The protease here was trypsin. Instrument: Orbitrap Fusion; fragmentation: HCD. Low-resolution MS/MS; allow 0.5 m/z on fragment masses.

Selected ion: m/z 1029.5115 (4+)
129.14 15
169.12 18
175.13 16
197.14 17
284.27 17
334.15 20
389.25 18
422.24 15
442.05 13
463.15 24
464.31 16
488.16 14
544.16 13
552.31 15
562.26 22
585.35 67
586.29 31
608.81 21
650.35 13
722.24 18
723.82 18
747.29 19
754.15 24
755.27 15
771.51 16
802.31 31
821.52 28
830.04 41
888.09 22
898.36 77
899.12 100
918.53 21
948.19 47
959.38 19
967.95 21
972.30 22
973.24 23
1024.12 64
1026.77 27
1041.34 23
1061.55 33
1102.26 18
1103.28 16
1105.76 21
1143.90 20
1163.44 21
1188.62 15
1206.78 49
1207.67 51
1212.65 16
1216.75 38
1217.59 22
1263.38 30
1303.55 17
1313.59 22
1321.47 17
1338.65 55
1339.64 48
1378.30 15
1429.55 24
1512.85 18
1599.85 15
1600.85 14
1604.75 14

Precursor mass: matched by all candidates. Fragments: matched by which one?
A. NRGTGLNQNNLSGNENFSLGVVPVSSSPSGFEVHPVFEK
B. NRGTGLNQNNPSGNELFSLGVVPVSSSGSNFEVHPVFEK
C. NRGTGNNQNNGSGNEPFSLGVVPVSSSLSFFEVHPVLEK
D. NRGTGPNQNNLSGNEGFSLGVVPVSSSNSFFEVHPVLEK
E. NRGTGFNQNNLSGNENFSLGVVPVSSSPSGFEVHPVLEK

(E)
Looking at matched b and y ions, we get 6 for A, 3 for B, 7 for C, 7 for D and 21 for E.

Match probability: 99%
Fragment matches:
129.14: y1-H2O
389.25: y3
488.16: y4
552.31: b10++
585.35: y5
586.29: y5 13C
608.81: b11++
722.24: y6 or y21+++
747.29: b7
802.31: b15++
821.52: y7
898.36: y17++
948.19: y18++
1024.12: b19-H2O++
1061.55: b20++
1102.26: b21-H2O++
1188.62: a11
1216.75: b11
1217.59: b11 13C
1263.38: y36+++
1303.55: b12
1321.47: y25++
1338.65: y12
1339.64: y12 13C
1378.30: y26++
1512.85: y14
1599.85: y15
1600.85: y15 13C